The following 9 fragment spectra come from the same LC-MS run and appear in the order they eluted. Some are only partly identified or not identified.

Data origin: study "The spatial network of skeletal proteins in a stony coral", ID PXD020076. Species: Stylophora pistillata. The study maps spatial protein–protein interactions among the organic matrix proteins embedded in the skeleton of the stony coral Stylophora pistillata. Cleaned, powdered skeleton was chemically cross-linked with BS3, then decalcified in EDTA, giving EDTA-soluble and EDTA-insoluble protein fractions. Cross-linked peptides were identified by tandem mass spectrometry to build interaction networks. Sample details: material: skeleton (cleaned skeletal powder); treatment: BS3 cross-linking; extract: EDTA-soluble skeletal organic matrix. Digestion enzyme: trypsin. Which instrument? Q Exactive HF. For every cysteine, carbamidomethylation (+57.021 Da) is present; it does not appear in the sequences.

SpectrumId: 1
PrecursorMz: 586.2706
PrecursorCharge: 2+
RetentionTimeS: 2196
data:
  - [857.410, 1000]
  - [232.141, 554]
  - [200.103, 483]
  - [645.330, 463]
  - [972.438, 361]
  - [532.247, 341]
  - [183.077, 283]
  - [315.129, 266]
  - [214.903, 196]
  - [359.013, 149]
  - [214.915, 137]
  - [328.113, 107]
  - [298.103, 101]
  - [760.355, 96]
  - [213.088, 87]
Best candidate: AQDPDIGQN[+0.9840]GR (99%)
Precursor neutral mass: 1170.527 Da
Explained peaks: 183.077 (b2-NH3+) | 200.103 (b2+) | 213.088 (int DP) | 232.141 (y2+) | 298.103 (b3-NH3+) | 315.129 (b3+) | 328.113 (int DPD) | 532.247 (y5+) | 645.330 (y6+) | 760.355 (y7+) | 857.410 (y8+) | 972.438 (y9+)

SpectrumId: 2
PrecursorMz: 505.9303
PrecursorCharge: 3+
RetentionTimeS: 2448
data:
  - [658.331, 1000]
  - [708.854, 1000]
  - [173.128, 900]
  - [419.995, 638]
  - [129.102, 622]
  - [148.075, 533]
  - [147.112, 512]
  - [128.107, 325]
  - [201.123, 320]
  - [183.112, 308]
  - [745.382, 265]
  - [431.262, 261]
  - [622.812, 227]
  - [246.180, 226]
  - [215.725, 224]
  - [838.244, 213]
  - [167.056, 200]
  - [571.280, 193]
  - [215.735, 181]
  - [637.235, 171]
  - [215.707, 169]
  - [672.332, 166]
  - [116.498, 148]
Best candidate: VTAIDRDAGAN[+0.9840]GQVK (90%)
Protein match: Protocadherin Fat 4 (FAT4, A0A2B4T2G2); Precursor neutral mass: 1514.769 Da
Explained peaks: 129.102 (y1-H2O+) | 147.112 (y1+) | 173.128 (a2+) | 183.112 (b2-H2O+) | 201.123 (b2+) | 246.180 (y2+) | 431.262 (y4+) | 622.812 (y12++) | 658.331 (y13++) | 708.854 (y14++) | 745.382 (y8+)

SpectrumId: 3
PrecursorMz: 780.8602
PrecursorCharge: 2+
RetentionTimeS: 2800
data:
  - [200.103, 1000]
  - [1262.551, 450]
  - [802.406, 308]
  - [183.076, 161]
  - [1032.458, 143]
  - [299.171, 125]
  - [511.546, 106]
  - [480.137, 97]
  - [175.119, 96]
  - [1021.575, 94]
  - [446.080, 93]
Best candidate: AQVTEDDGQVVEN[+0.9840]R (70%); alternatively AQVTEDDGQ[+0.9840]VVENR (15%)
The site of the modification is ambiguous.
Protein match: Protocadherin Fat 4 (FAT4, A0A2B4T2G2); Precursor neutral mass: 1559.706 Da
Explained peaks (first sequence): 175.119 (y1+) | 183.076 (b2-NH3+) | 200.103 (b2+) | 299.171 (b3+) | 802.406 (y7+) | 1032.458 (y9+) | 1262.551 (y11+)

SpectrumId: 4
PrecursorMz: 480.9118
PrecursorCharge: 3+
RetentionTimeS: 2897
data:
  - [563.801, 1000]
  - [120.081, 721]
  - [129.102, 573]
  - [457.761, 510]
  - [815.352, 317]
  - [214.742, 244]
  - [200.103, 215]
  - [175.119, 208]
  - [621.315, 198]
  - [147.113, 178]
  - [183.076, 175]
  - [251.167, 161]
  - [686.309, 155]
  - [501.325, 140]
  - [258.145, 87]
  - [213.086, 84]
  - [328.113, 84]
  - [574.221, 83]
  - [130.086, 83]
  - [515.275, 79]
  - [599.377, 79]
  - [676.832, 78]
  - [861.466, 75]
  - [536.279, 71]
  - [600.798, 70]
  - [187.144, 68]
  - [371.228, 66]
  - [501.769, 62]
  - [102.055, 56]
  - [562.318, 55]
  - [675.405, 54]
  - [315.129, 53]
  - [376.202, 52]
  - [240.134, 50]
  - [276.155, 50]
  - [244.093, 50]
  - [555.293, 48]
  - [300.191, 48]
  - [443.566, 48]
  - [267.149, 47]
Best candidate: AQDPDIGQN[+0.9840]GRLR (98%)
Precursor neutral mass: 1439.714 Da
Explained peaks: 175.119 (y1+) | 183.076 (b2-NH3+) | 200.103 (b2+) | 213.086 (int DP) | 244.093 (int QD) | 251.167 (y4++) | 315.129 (b3+) | 328.113 (int DPD) | 376.202 (y10+++) | 457.761 (y8++) | 501.325 (y4+) | 515.275 (y9++) | 555.293 (y10-NH3++) | 563.801 (y10++) | 621.315 (y11++) | 676.832 (y12-NH3++)

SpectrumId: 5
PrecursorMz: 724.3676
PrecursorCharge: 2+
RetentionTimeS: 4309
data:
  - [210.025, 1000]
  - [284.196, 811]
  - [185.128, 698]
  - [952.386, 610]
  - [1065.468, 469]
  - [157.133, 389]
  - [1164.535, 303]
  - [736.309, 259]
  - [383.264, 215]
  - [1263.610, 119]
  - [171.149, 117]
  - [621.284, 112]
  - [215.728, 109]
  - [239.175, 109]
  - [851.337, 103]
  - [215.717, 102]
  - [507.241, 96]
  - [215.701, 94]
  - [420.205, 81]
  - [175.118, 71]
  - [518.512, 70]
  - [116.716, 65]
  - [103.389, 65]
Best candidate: ALVVITDN[+0.9840]NSGTDK (85%); alternatively ALVVITDNN[+0.9840]SGTDK (10%)
The site of the modification is ambiguous.
Protein match: Hemicentin-like protein (g11674, M1HHN9); Precursor neutral mass: 1446.721 Da
Explained peaks (first sequence): 157.133 (a2+) | 185.128 (b2+) | 284.196 (b3+) | 383.264 (b4+) | 420.205 (y4+) | 507.241 (y5+) | 621.284 (y6+) | 736.309 (y7+) | 851.337 (y8+) | 952.386 (y9+) | 1065.468 (y10+) | 1164.535 (y11+) | 1263.610 (y12+)

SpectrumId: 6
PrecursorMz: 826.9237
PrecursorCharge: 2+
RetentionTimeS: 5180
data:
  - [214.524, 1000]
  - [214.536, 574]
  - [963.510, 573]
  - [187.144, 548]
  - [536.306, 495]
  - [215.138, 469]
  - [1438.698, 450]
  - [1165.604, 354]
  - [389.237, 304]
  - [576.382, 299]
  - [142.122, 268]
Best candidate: ITGTN[+0.9840]TTGQEIFIEK (90%)
Protein match: Bis(5'-adenosyl)-triphosphatase enpp4 (enpp4, A0A2B4RFR5); Precursor neutral mass: 1651.833 Da
Explained peaks: 187.144 (a2+) | 215.138 (b2+) | 389.237 (y3+) | 536.306 (y4+) | 963.510 (y8+) | 1165.604 (y10+) | 1438.698 (y13+)

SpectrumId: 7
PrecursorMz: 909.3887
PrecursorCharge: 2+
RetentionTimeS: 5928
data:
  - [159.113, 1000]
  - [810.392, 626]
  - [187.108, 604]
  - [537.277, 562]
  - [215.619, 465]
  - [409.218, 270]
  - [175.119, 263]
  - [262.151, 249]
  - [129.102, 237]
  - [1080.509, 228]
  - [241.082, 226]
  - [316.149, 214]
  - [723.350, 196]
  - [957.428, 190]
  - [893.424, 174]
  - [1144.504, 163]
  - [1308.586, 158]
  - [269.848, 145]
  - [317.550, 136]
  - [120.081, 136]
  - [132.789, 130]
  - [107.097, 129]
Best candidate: SVEEN[+0.9840]NWM[+15.9949]SWQFSR with an M+1 precursor (55%); alternatively SVEENN[+0.9840]WM[+15.9949]SWQFSR with an M+1 precursor (20%); alternatively SVEENNWM[+15.9949]SWQFSR with an M+2 precursor (15%)
The 1 Da shift has two readings: isotope or deamidation.
Protein match: Vitellogenin (AWC38_SpisGene2954, A0A2B4SSW5); Precursor neutral mass: 1816.763 Da (M+1 peak)
Explained peaks (first sequence): 120.081 (immonium F) | 159.113 (a2+) | 175.119 (y1+) | 187.108 (b2+) | 262.151 (y2+) | 316.149 (b3+) | 409.218 (y3+) | 537.277 (y4+) | 723.350 (y5+) | 810.392 (y6+) | 893.424 (y7-CH4SO+) | 957.428 (y7+)

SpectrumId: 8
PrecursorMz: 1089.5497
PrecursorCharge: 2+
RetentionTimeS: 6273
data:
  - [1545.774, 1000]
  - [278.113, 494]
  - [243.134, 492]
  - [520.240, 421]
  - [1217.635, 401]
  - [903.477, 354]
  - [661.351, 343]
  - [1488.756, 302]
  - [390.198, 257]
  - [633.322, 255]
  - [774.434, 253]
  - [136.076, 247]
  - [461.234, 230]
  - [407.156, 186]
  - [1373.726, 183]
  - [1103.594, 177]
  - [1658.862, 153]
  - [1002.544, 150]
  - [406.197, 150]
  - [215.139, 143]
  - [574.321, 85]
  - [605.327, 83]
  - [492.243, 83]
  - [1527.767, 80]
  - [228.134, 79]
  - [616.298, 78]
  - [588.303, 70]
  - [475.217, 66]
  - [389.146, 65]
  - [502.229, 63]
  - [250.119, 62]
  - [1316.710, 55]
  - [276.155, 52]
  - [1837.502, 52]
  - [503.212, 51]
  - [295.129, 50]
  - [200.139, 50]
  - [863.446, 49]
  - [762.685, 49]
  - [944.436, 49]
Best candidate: LEYNIGNGVS[+27.9949]TIDLSLANEK (85%)
Protein match: Laminin G domain-containing protein (M1T225); Precursor neutral mass: 2177.085 Da
Explained peaks: 136.076 (immonium Y) | 200.139 (int NI-CO) | 215.139 (a2+) | 228.134 (int NI) | 243.134 (b2+) | 250.119 (int YN-CO) | 276.155 (y2+) | 278.113 (int YN) | 389.146 (int EYN-H2O) | 390.198 (y3+) | 406.197 (b3+) | 407.156 (int EYN) | 461.234 (y4+) | 492.243 (a4+) | 502.229 (b4-H2O+) | 503.212 (b4-NH3+) | 520.240 (b4+) | 574.321 (y5+) | 605.327 (a5+) | 616.298 (b5-NH3+) | 633.322 (b5+) | 661.351 (y6+) | 774.434 (y7+) | 1002.544 (y9+) | 1103.594 (y10+) | 1488.756 (y14+) | 1527.767 (y15-H2O+) | 1545.774 (y15+) | 1658.862 (y16+)

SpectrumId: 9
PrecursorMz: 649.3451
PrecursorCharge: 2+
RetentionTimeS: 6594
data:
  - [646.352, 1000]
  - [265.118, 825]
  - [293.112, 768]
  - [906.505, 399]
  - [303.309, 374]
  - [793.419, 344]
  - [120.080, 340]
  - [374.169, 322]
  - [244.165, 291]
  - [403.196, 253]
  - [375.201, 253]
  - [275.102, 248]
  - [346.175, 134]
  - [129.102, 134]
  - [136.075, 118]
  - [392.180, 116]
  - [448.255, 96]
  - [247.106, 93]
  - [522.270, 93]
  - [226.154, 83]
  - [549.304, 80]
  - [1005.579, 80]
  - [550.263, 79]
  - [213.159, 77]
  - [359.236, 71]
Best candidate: EYVLFPTGFPK (99%)
Protein match: Uncharacterized protein (AWC38_SpisGene4292, A0A2B4SPA7); Precursor neutral mass: 1296.676 Da; Peptide ends: one end was not made by the enzyme
Explained peaks: 120.080 (immonium F) | 129.102 (y1-H2O+) | 136.075 (immonium Y) | 213.159 (int VL) | 226.154 (y2-H2O+) | 244.165 (y2+) | 265.118 (a2+) | 275.102 (b2-H2O+) | 293.112 (b2+) | 346.175 (int FPT) | 374.169 (b3-H2O+) | 392.180 (b3+) | 403.196 (int FPTG) | 448.255 (y4+) | 549.304 (y5+) | 646.352 (y6+) | 793.419 (y7+) | 906.505 (y8+) | 1005.579 (y9+)